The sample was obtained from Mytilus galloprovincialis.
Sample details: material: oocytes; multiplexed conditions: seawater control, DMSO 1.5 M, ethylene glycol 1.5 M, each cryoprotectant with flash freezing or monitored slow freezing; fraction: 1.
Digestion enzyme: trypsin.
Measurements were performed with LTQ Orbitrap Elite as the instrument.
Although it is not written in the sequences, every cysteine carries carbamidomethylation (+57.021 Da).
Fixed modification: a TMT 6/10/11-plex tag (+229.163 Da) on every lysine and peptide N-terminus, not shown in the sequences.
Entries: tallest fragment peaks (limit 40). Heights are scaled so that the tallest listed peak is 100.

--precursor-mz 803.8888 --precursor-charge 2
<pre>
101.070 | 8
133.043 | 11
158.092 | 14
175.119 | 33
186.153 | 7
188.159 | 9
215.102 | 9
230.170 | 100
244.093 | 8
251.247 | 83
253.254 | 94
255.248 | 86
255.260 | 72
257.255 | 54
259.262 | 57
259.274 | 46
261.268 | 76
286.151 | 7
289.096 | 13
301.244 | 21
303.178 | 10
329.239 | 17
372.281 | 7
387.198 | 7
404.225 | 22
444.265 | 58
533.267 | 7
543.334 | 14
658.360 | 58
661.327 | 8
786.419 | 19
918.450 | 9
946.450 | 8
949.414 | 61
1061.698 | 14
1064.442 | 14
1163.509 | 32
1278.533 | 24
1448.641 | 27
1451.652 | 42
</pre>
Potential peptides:
* VDVDQCQETGAR (0.99)
Modifications: only the fixed ones
Precursor mass error: +0.7 ppm
Intensity explained: 44%
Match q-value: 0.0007
Source protein: Thioredoxin-like protein 1 (MGAL_10B070038, A0A8B6BNP8)
Residues: 58-69
Taxon: Mytilus galloprovincialis
Neutral mass: 1605.763 Da
Fragment matches: {"175.12": "y1", "303.18": "y3", "404.23": "y4", "533.27": "y5", "661.33": "y6", "949.41": "y8", "1064.44": "y9", "1163.51": "y10", "1278.53": "y11", "329.24": "b1", "444.27": "b2", "543.33": "b3", "658.36": "b4", "786.42": "b5", "946.45": "b6", "158.09": "y1-NH3", "286.15": "y3-NH3", "387.20": "y4-NH3", "301.24": "a1", "918.45": "a6", "101.07": "Imm-Q", "133.04": "Imm-C(cam)", "230.17": "cleaved tag"}